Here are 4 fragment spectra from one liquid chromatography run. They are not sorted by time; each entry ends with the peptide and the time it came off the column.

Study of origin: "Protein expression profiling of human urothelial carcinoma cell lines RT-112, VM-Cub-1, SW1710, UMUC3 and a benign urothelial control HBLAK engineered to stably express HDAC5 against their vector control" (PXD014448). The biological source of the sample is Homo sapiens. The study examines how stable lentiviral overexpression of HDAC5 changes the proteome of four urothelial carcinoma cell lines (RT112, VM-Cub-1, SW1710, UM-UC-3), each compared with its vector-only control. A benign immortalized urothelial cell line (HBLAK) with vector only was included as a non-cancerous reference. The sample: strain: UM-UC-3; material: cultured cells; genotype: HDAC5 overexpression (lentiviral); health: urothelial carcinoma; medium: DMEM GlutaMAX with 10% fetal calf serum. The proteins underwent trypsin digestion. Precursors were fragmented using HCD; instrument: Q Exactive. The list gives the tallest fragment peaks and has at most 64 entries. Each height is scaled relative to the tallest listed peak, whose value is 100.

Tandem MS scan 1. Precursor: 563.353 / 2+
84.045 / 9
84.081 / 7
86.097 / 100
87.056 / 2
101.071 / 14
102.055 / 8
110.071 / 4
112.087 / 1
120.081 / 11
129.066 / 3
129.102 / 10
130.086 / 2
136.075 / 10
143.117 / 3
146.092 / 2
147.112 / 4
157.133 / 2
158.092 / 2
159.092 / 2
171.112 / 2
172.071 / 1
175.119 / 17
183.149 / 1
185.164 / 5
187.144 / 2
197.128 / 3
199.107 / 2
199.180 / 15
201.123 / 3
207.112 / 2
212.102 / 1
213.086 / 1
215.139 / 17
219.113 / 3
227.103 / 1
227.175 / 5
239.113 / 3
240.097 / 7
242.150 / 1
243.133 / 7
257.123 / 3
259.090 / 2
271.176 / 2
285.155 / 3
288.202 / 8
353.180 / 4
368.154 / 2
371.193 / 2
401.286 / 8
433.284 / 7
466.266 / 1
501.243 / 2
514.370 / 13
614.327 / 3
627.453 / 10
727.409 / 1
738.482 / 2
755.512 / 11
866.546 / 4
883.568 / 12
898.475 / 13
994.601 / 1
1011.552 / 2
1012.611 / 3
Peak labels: 175.119 = y1 +R, 288.202 = y2 +L, 401.286 = y3 +I, 514.370 = y4 +L, 627.453 = y5 +L, 755.512 = y6 +Q, 883.568 = y7 +Q, 1012.611 = y8 +E, 243.133 = b2 +LE, 371.193 = b3 +Q, 158.092 = y1-NH3, 271.176 = y2-NH3, 738.482 = y6-NH3, 866.546 = y7-NH3, 994.601 = y8-H2O, 353.180 = b3-H2O, 215.139 = a2, 199.180 = internal-LL-CO, 227.175 = internal-LL, 242.150 = internal-QL, 257.123 = internal-QQ, 84.045 = Imm-E-H2O, 86.097 = Imm-L/I, 101.071 = Imm-Q, 102.055 = Imm-E, 112.087 = Imm-R-NH3
Putative peptide: LEQQLLILR
Confidence: confident
Retention time: 63.1 min

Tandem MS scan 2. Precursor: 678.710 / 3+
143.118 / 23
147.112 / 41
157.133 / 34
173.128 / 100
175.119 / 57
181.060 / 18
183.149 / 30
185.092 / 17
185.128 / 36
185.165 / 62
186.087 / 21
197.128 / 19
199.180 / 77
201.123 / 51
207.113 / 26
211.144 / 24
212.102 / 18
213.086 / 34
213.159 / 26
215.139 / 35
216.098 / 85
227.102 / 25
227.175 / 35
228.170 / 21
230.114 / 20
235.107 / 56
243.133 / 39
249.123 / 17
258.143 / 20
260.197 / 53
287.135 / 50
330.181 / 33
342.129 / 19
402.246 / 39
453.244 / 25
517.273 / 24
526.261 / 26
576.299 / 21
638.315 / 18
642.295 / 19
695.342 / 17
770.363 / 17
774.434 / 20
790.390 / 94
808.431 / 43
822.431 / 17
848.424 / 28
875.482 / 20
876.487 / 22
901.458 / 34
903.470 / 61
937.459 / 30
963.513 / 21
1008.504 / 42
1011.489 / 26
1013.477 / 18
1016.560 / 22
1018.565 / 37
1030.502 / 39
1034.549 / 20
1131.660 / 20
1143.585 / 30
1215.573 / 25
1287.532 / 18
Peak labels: 175.119 = y1 +R, 402.246 = y3 +NL, 517.273 = y4 +D, 790.390 = y6 +IC[+57.0215], 903.470 = y7 +L, 1016.560 = y8 +L, 230.114 = b2 +TQ, 695.342 = b6, 808.431 = b7 +L, 453.244 = b8++ +P, 1018.565 = b9 +L, 1131.660 = b10 +L, 212.102 = b2-H2O, 213.086 = b2-NH3
Putative peptide: TQLQHSLPLLLIC[+57.0215]DNLR
Confidence: confident
Retention time: 94.5 min

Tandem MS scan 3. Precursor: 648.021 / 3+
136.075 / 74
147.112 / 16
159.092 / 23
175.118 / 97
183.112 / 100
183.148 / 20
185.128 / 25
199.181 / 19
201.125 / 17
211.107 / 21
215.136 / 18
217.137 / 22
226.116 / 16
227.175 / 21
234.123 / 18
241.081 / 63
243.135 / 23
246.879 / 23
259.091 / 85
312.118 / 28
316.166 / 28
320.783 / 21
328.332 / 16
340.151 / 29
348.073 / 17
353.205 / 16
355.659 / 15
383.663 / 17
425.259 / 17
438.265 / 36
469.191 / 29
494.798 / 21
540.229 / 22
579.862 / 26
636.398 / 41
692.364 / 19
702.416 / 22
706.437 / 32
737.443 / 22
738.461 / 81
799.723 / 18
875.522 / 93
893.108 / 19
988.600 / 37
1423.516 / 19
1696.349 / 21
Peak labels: 175.118 = y1 +R, 425.259 = y3 +LH, 738.461 = y6 +TVL, 875.522 = y7 +H, 438.265 = y7++, 988.600 = y8 +L, 494.798 = y8++, 579.862 = y10++ +AV, 636.398 = y11++ +L, 737.443 = y13++ +AM, 211.107 = b2 +[-17.0265]-QV, 340.151 = b3 +E, 469.191 = b4 +E, 540.229 = b5 +A, 183.112 = a2, 185.128 = internal-LA, 199.181 = internal-LL-CO, 227.175 = internal-LL, 241.081 = internal-EE-H2O, 259.091 = internal-EE, 316.166 = internal-AML
Putative peptide: [-17.0265]-QVEEAMLAVLHTVLLHR
Confidence: confident
Retention time: 127.1 min

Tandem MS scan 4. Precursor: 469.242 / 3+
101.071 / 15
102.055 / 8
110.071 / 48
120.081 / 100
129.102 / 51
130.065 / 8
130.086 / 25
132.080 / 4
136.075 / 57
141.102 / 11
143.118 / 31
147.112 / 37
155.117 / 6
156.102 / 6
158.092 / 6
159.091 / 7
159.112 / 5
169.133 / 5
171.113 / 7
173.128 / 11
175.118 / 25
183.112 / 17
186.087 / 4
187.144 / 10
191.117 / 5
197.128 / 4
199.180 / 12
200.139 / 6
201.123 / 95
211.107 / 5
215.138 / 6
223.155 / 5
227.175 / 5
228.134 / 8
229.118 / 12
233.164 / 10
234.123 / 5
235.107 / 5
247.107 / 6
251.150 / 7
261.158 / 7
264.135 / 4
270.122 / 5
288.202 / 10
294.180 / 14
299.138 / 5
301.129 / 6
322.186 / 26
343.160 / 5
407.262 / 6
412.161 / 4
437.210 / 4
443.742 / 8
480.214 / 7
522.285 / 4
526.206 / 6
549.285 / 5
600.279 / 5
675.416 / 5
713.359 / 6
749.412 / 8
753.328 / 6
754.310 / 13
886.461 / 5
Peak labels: 147.112 = y1 +K, 294.180 = y2 +F, 407.262 = y3 +L, 522.285 = y4 +D, 749.412 = y6 +NL, 886.461 = y7 +H, 443.742 = y7++, 229.118 = b2 +DL, 129.102 = y1-H2O, 130.086 = y1-NH3, 211.107 = b2-H2O, 753.328 = b6-H2O, 754.310 = b6-NH3, 201.123 = a2, 200.139 = internal-NL-CO, 228.134 = internal-NL, 233.164 = internal-LF-CO, 261.158 = internal-LF, 301.129 = internal-YH, 343.160 = internal-NLD, 480.214 = internal-HNLD, 101.071 = Imm-Q, 110.071 = Imm-H, 120.081 = Imm-F, 136.075 = Imm-Y
Putative peptide: DLQYHNLDLFK
Confidence: confident
Retention time: 65.6 min